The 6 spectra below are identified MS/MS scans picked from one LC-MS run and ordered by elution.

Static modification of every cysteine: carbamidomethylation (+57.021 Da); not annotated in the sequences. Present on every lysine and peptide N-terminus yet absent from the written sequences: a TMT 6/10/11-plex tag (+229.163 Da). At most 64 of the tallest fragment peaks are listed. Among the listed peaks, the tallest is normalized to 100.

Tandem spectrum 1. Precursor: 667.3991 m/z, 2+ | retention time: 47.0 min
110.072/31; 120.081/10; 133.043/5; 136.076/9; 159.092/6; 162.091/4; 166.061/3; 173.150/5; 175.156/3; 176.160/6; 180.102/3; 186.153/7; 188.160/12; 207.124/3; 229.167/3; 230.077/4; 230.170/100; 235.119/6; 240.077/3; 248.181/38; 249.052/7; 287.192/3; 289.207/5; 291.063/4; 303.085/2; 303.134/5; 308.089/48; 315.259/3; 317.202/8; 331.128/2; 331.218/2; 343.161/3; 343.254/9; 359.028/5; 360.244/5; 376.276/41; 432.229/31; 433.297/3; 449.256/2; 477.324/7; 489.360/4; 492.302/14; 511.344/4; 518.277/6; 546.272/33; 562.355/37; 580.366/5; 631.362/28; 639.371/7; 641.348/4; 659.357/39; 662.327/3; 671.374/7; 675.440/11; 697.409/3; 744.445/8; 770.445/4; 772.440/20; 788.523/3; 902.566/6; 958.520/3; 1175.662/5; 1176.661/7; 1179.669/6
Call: SDNLIWK
Chance of being right: 99%
Competing matches: nothing close
Peak assignments:
110.072/31 unknown; 120.081/10 unknown; 133.043/5 unknown; 136.076/9 unknown; 159.092/6 immonium W; 162.091/4 unknown; 166.061/3 unknown; 173.150/5 unknown; 175.156/3 unknown; 176.160/6 unknown; 180.102/3 unknown; 186.153/7 unknown; 188.160/12 unknown; 207.124/3 unknown; 229.167/3 unknown; 230.077/4 unknown; 230.170/100 tag ion; 235.119/6 unknown; 240.077/3 unknown; 248.181/38 unknown; 249.052/7 unknown; 287.192/3 unknown; 289.207/5 a1; 291.063/4 unknown; 303.085/2 unknown; 303.134/5 unknown; 308.089/48 unknown; 315.259/3 unknown; 317.202/8 b1; 331.128/2 unknown; 331.218/2 unknown; 343.161/3 internal-DNL; 343.254/9 unknown; 359.028/5 unknown; 360.244/5 unknown; 376.276/41 y1; 432.229/31 b2; 433.297/3 unknown; 449.256/2 unknown; 477.324/7 unknown; 489.360/4 unknown; 492.302/14 unknown; 511.344/4 unknown; 518.277/6 a3; 546.272/33 b3; 562.355/37 y2; 580.366/5 unknown; 631.362/28 a4; 639.371/7 unknown; 641.348/4 b4-H2O; 659.357/39 b4; 662.327/3 unknown; 671.374/7 unknown; 675.440/11 y3; 697.409/3 unknown; 744.445/8 a5; 770.445/4 unknown; 772.440/20 b5; 788.523/3 y4; 902.566/6 y5; 958.520/3 b6; 1175.662/5 unknown; 1176.661/7 unknown; 1179.669/6 unknown

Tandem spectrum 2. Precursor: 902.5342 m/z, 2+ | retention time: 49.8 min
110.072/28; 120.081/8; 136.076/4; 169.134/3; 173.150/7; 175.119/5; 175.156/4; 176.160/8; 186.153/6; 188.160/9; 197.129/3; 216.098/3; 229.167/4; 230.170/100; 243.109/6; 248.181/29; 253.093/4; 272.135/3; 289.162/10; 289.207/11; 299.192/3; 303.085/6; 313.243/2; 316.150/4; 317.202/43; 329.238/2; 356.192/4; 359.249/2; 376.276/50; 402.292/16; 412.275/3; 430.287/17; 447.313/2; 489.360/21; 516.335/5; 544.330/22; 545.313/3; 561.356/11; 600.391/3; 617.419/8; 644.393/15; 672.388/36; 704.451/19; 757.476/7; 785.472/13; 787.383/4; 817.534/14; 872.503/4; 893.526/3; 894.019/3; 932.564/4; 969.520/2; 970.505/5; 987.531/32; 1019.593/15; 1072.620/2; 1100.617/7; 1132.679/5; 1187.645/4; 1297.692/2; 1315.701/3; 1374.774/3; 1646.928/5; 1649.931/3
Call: SINQISDISQLK
Chance of being right: 99%
Competing matches: nothing close
Peak assignments:
110.072/28 unknown; 120.081/8 unknown; 136.076/4 unknown; 169.134/3 unknown; 173.150/7 unknown; 175.119/5 unknown; 175.156/4 unknown; 176.160/8 unknown; 186.153/6 unknown; 188.160/9 unknown; 197.129/3 unknown; 216.098/3 internal-SQ; 229.167/4 unknown; 230.170/100 tag ion; 243.109/6 internal-NQ; 248.181/29 unknown; 253.093/4 unknown; 272.135/3 unknown; 289.162/10 unknown; 289.207/11 a1; 299.192/3 unknown; 303.085/6 unknown; 313.243/2 unknown; 316.150/4 internal-ISD; 317.202/43 b1; 329.238/2 unknown; 356.192/4 internal-INQ; 359.249/2 y1-NH3; 376.276/50 y1; 402.292/16 a2; 412.275/3 b2-H2O; 430.287/17 b2; 447.313/2 unknown; 489.360/21 y2; 516.335/5 a3; 544.330/22 b3; 545.313/3 unknown; 561.356/11 unknown; 600.391/3 y3-NH3; 617.419/8 y3; 644.393/15 a4; 672.388/36 b4; 704.451/19 y4; 757.476/7 a5; 785.472/13 b5; 787.383/4 unknown; 817.534/14 y5; 872.503/4 b6; 893.526/3 parent-H2O^2+; 894.019/3 parent-NH3^2+; 932.564/4 y6; 969.520/2 b7-H2O; 970.505/5 b7-NH3; 987.531/32 b7; 1019.593/15 y7; 1072.620/2 a8; 1100.617/7 b8; 1132.679/5 y8; 1187.645/4 b9; 1297.692/2 b10-H2O; 1315.701/3 b10; 1374.774/3 y10; 1646.928/5 unknown; 1649.931/3 unknown

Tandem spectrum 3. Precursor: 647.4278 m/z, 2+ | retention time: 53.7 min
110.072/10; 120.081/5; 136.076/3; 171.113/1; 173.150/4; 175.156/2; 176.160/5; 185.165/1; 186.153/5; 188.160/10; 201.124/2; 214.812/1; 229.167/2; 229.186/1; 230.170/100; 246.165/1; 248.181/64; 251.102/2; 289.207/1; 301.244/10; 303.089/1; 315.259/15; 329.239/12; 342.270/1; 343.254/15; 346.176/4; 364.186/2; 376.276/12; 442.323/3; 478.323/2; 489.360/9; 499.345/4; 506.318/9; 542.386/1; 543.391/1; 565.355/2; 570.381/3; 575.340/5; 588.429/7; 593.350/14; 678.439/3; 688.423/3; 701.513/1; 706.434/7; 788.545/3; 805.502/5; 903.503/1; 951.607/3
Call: IYSIVLK
Chance of being right: 90%
Competing matches: nothing close
Peak assignments:
110.072/10 unknown; 120.081/5 unknown; 136.076/3 immonium Y; 171.113/1 unknown; 173.150/4 unknown; 175.156/2 unknown; 176.160/5 unknown; 185.165/1 unknown; 186.153/5 unknown; 188.160/10 unknown; 201.124/2 unknown; 214.812/1 unknown; 229.167/2 unknown; 229.186/1 unknown; 230.170/100 tag ion; 246.165/1 unknown; 248.181/64 unknown; 251.102/2 unknown; 289.207/1 unknown; 301.244/10 unknown; 303.089/1 unknown; 315.259/15 a1; 329.239/12 unknown; 342.270/1 unknown; 343.254/15 b1; 346.176/4 internal-YSI-H2O; 364.186/2 internal-YSI; 376.276/12 y1; 442.323/3 unknown; 478.323/2 a2; 489.360/9 y2; 499.345/4 unknown; 506.318/9 b2; 542.386/1 unknown; 543.391/1 unknown; 565.355/2 a3; 570.381/3 unknown; 575.340/5 b3-H2O; 588.429/7 y3; 593.350/14 b3; 678.439/3 a4; 688.423/3 b4-H2O; 701.513/1 y4; 706.434/7 b4; 788.545/3 y5; 805.502/5 b5; 903.503/1 unknown; 951.607/3 y6

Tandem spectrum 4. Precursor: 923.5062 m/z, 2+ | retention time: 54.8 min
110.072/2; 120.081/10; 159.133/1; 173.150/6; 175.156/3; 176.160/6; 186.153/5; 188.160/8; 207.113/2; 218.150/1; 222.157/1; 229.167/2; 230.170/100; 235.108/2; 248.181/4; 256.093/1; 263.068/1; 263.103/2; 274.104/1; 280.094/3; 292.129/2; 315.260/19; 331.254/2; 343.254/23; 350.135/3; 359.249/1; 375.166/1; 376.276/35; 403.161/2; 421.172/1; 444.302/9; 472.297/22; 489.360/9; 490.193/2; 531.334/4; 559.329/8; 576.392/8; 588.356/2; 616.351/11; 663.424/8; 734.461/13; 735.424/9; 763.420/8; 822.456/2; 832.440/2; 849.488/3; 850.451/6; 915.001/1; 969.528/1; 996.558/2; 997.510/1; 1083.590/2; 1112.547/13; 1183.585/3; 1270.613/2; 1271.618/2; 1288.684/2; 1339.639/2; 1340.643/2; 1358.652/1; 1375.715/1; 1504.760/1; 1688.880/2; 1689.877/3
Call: LESGFSFDASSIK
Chance of being right: 99%
Competing matches: nothing close
Peak assignments:
110.072/2 unknown; 120.081/10 immonium F; 159.133/1 unknown; 173.150/6 unknown; 175.156/3 unknown; 176.160/6 unknown; 186.153/5 unknown; 188.160/8 unknown; 207.113/2 internal-FS-CO; 218.150/1 unknown; 222.157/1 unknown; 229.167/2 unknown; 230.170/100 tag ion; 235.108/2 internal-FS; 248.181/4 unknown; 256.093/1 internal-ESG-H2O; 263.068/1 unknown; 263.103/2 internal-FD; 274.104/1 internal-ESG; 280.094/3 unknown; 292.129/2 internal-SGF; 315.260/19 a1; 331.254/2 unknown; 343.254/23 b1; 350.135/3 internal-SFD; 359.249/1 y1-NH3; 375.166/1 unknown; 376.276/35 y1; 403.161/2 unknown; 421.172/1 internal-ESGF; 444.302/9 a2; 472.297/22 b2; 489.360/9 y2; 490.193/2 unknown; 531.334/4 a3; 559.329/8 b3; 576.392/8 y3; 588.356/2 a4; 616.351/11 b4; 663.424/8 y4; 734.461/13 y5; 735.424/9 a5; 763.420/8 b5; 822.456/2 a6; 832.440/2 b6-H2O; 849.488/3 y6; 850.451/6 b6; 915.001/1 unknown; 969.528/1 unknown; 996.558/2 y7; 997.510/1 unknown; 1083.590/2 y8; 1112.547/13 b8; 1183.585/3 b9; 1270.613/2 b10; 1271.618/2 b10 isotope; 1288.684/2 unknown; 1339.639/2 b11-H2O; 1340.643/2 b11-H2O isotope; 1358.652/1 unknown; 1375.715/1 unknown; 1504.760/1 unknown; 1688.880/2 unknown; 1689.877/3 unknown

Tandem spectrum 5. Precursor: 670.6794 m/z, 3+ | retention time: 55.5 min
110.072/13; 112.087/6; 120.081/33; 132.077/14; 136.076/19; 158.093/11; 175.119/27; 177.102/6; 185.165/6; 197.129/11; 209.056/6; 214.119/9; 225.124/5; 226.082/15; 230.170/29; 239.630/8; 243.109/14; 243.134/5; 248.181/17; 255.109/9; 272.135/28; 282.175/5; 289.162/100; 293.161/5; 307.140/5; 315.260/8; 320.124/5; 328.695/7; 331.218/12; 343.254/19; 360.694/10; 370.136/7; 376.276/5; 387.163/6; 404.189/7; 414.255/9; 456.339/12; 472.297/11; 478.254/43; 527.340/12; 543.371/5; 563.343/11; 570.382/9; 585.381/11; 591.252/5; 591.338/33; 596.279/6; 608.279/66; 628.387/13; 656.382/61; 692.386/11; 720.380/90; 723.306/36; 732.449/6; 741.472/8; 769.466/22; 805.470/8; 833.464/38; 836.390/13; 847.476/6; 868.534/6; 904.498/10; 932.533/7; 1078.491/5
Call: TM[Oxidation]LEIVNQLDGFDNR
Chance of being right: 99%
Competing matches: nothing close
Peak assignments:
110.072/13 unknown; 112.087/6 immonium R-NH3; 120.081/33 immonium F; 132.077/14 unknown; 136.076/19 unknown; 158.093/11 y1-NH3; 175.119/27 y1; 177.102/6 unknown; 185.165/6 unknown; 197.129/11 unknown; 209.056/6 unknown; 214.119/9 internal-VN; 225.124/5 internal-LE-H2O; 226.082/15 unknown; 230.170/29 tag ion; 239.630/8 unknown; 243.109/14 internal-NQ; 243.134/5 internal-LE; 248.181/17 unknown; 255.109/9 unknown; 272.135/28 y2-NH3; 282.175/5 unknown; 289.162/100 y2; 293.161/5 unknown; 307.140/5 unknown; 315.260/8 unknown; 320.124/5 internal-DGF; 328.695/7 unknown; 331.218/12 b1; 343.254/19 unknown; 360.694/10 unknown; 370.136/7 unknown; 376.276/5 unknown; 387.163/6 y3-NH3; 404.189/7 y3; 414.255/9 b2-CH4SO; 456.339/12 unknown; 472.297/11 unknown; 478.254/43 b2; 527.340/12 b3-CH4SO; 543.371/5 unknown; 563.343/11 a3; 570.382/9 unknown; 585.381/11 unknown; 591.252/5 y5-NH3; 591.338/33 b3; 596.279/6 unknown; 608.279/66 y5; 628.387/13 unknown; 656.382/61 b4-CH4SO; 692.386/11 a4; 720.380/90 b4; 723.306/36 y6; 732.449/6 unknown; 741.472/8 unknown; 769.466/22 b5-CH4SO; 805.470/8 a5; 833.464/38 b5; 836.390/13 y7; 847.476/6 unknown; 868.534/6 b6-CH4SO; 904.498/10 unknown; 932.533/7 b6; 1078.491/5 y9

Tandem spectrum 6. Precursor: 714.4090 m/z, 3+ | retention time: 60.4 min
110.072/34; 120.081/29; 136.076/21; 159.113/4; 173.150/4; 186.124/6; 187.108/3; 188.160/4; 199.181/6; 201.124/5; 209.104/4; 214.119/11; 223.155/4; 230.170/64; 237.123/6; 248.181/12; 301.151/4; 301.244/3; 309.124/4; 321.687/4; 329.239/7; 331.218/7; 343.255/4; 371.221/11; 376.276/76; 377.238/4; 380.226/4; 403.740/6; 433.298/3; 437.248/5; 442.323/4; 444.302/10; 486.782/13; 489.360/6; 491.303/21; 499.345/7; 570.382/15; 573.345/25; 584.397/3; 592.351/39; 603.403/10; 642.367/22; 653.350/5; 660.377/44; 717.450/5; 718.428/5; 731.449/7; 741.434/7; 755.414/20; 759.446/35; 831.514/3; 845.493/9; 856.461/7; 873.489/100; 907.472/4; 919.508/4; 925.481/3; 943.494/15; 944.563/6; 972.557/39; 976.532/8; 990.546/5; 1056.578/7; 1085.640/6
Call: TIESVNVIISTYTDK
Chance of being right: 99%
Competing matches: nothing close
Peak assignments:
110.072/34 unknown; 120.081/29 unknown; 136.076/21 immonium Y; 159.113/4 internal-SV-CO; 173.150/4 unknown; 186.124/6 internal-VN-CO; 187.108/3 internal-SV; 188.160/4 unknown; 199.181/6 unknown; 201.124/5 internal-IS; 209.104/4 unknown; 214.119/11 internal-VN; 223.155/4 unknown; 230.170/64 tag ion; 237.123/6 unknown; 248.181/12 unknown; 301.151/4 internal-SVN; 301.244/3 unknown; 309.124/4 unknown; 321.687/4 unknown; 329.239/7 unknown; 331.218/7 b1; 343.255/4 unknown; 371.221/11 unknown; 376.276/76 y1; 377.238/4 unknown; 380.226/4 unknown; 403.740/6 unknown; 433.298/3 unknown; 437.248/5 unknown; 442.323/4 unknown; 444.302/10 b2; 486.782/13 unknown; 489.360/6 unknown; 491.303/21 y2; 499.345/7 unknown; 570.382/15 unknown; 573.345/25 b3; 584.397/3 unknown; 592.351/39 y3; 603.403/10 unknown; 642.367/22 b4-H2O; 653.350/5 unknown; 660.377/44 b4; 717.450/5 unknown; 718.428/5 unknown; 731.449/7 a5; 741.434/7 unknown; 755.414/20 y4; 759.446/35 b5; 831.514/3 unknown; 845.493/9 a6; 856.461/7 y5; 873.489/100 b6; 907.472/4 unknown; 919.508/4 unknown; 925.481/3 y6-H2O; 943.494/15 y6; 944.563/6 a7; 972.557/39 b7; 976.532/8 unknown; 990.546/5 unknown; 1056.578/7 y7; 1085.640/6 b8

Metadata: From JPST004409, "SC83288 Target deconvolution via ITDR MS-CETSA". The origin of the sample is Plasmodium falciparum. Target deconvolution of the antimalarial compound SC83288 in live Plasmodium falciparum using isothermal dose-response mass spectrometry cellular thermal shift assay (ITDR-MS-CETSA). Cells were treated with a 10-point drug concentration range plus DMSO, heated at one of four temperatures (37, 50, 55, 60 °C), and the dose series was multiplexed by TMT labelling and split into 20 high-pH fractions per temperature. Live parasite cells treated with SC83288 dose series or DMSO, heat challenged, soluble proteins digested, TMT labelled (DMSO TMT131, highest dose TMT126), pooled, high-pH reversed-phase fractionated into 20 fractions, analysed on Q Exactive. Sample conditions: run type: fraction series; material: live cells; treatment: SC83288 dose series and vehicle (DMSO); thermal challenge temperature: 37 °C; TMT channels: 10-point SC83288 concentration range and DMSO; fraction: 8. The protease used was trypsin. Spectra from Q Exactive, fragmentation method HCD.